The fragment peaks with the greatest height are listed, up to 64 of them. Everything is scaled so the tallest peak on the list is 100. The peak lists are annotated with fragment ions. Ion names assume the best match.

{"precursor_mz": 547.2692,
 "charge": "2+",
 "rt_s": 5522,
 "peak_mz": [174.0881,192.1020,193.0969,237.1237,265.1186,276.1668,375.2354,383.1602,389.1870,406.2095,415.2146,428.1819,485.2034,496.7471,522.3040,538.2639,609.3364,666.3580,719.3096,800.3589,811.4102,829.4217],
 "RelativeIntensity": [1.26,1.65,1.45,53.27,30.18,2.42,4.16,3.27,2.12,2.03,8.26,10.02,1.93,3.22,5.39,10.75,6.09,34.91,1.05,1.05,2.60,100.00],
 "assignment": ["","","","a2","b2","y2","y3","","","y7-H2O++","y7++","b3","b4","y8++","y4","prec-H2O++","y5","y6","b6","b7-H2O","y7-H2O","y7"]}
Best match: TYYGSFVTR
Estimated confidence: confident
Close rivals: none found
PTMs: none | Formula: C51H72N12O15 | Calculated mass: 1092.5240 Da | Precursor mass error: -0.1 ppm | Explained intensity: 97% | Backbone bonds with an ion: 7 of 8 | From protein: Eukaryotic translation initiation factor 3 subunit H (EIF3H, O15372) | Protein's organism: Homo sapiens

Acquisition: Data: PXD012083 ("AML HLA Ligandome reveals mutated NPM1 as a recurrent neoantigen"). Sample species: Homo sapiens. The sample: material: peripheral blood mononuclear cells; clinical group: acute myeloid leukemia; extract: HLA-bound peptides (immunoprecipitation). Which protease was used? None; the peptides were measured undigested. Fragmentation by CID.